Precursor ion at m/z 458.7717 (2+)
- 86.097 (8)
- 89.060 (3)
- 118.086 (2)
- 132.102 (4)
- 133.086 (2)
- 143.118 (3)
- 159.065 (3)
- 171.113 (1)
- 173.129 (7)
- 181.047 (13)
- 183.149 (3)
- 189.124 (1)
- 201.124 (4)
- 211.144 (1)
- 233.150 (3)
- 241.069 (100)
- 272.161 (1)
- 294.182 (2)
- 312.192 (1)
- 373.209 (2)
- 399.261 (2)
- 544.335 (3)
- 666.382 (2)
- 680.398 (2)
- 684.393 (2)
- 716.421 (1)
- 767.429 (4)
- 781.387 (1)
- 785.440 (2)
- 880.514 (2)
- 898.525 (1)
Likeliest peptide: SLATPITTL
Confidence: 99%
Formula: C41H73N9O14
Mass error: +1.3 ppm
Bond coverage: 5 of 8
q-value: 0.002
Species: Homo sapiens
Measured neutral mass: 915.529 Da
Fragment matches:
- 86.097: Imm-L/I
- 173.129: a2
- 201.124: b2
- 132.102: y1
- 767.429: b8-H2O
- 233.150: y2
- 544.335: y5
- 373.209: b4
- 294.182: int TPI-H2O
- 666.382: b7-H2O
- 785.440: b8
- 684.393: b7
- 312.192: int TPI
- 272.161: b3
- 716.421: y7

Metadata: The sample was prepared from Homo sapiens. Conditions of this sample: run type: fraction series; strain: SK-N-MC expressing HLA-A*02:01; material: cells; health: Ewing sarcoma; treatment: untreated; extract: HLA class I peptides (bb7.2 immunoprecipitation); fraction: 3. The peptides under study were measured in the absence of a protease digestion step. Spectra from Orbitrap Fusion.